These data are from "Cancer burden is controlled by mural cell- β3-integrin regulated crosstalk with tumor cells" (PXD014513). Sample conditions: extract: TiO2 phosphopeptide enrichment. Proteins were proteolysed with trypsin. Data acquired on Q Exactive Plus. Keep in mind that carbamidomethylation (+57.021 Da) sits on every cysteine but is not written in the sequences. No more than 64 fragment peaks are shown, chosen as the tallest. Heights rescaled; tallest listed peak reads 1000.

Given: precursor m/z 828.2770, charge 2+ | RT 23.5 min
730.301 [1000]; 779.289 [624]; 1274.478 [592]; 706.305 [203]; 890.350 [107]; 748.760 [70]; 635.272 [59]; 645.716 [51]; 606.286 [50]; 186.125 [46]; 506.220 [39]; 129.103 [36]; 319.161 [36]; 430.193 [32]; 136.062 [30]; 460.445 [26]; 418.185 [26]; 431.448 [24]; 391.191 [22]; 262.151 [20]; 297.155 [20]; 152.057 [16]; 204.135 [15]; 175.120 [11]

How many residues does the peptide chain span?
14 residues.

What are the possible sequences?
GKEDS(ph)AS(ph)DAEDESR [high]

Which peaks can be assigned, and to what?
175.120 [y1]; 262.151 [y2]; 391.191 [y3]; 506.220 [y4]; 635.272 [y5]; 706.305 [y6]; 186.125 [b2]; 430.193 [b4]; 890.350 [y8-H3PO4]; 297.155 [b3-H2O]; 779.289 [p-H3PO4^2+]

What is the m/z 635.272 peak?
That's y5 at m/z 635.272, in other words the last 5 residues (EDESR), charge 1+.